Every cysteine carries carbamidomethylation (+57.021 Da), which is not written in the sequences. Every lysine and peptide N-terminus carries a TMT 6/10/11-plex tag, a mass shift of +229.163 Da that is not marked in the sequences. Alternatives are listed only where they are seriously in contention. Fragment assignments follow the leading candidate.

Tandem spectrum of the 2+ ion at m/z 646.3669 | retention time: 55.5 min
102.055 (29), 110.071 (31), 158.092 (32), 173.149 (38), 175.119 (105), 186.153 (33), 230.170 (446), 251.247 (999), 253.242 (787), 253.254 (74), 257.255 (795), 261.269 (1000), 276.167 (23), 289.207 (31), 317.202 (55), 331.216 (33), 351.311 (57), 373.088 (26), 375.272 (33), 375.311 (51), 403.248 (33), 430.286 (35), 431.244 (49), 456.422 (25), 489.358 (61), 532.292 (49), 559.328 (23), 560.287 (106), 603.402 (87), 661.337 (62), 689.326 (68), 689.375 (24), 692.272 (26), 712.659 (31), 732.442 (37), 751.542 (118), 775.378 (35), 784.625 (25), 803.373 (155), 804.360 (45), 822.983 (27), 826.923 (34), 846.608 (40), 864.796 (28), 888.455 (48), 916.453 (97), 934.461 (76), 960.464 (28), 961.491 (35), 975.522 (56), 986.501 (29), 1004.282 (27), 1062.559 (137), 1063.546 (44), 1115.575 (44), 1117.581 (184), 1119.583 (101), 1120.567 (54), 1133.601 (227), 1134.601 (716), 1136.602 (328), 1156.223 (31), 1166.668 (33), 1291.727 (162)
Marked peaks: {"489.358": "y2 +LK", "603.402": "y3 +N", "732.442": "y4 +E", "975.522": "y6 +NE", "317.202": "b1 +S", "431.244": "b2 +N", "560.287": "b3 +E", "689.326": "b4 +E", "803.373": "b5 +N", "916.453": "b6 +L", "289.207": "a1", "403.248": "a2", "532.292": "a3", "661.337": "a4", "775.378": "a5", "888.455": "a6", "1291.727": "prec", "102.055": "immonium E", "230.170": "tag ion"}
Interpretation: SNEENLK
Probability correct: 0.90
Modifications: only the fixed ones
Elemental formula: C49[13C]8H96N12[15N]2O19
Mass error: +0.6 ppm
Share of listed intensity explained: 20%
Bonds covered: 6 of 6
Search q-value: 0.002
Source protein: General vesicular transport factor p115 (MGAL_10B080518, A0A8B6BYG9)
Protein's organism: Mytilus galloprovincialis
Precursor neutral mass: 1290.719 Da
Order not shown by the fragments: none

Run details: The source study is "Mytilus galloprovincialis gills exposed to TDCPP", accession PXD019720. Source species: Mytilus galloprovincialis. The peptides come from proteins digested with trypsin. Which instrument? LTQ Orbitrap Elite.